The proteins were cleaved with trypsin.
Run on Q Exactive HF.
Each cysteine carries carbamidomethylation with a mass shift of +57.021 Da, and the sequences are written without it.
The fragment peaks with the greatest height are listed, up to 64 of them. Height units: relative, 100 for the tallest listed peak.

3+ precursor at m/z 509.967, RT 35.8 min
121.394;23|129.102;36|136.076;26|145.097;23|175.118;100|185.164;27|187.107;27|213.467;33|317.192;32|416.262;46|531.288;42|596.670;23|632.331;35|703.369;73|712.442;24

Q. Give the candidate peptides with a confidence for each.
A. AGKKDVLIATDVAAR - 0.99

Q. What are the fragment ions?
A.
  175.118 y1
  317.192 y3
  416.262 y4
  531.288 y5
  632.331 y6
  703.369 y7
  712.442 b7

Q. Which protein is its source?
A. RNA helicase (RSA3_00810, A0A147FCC2, Microbacterium testaceum), residues 291 to 305; number of other genes with the same peptide: 3.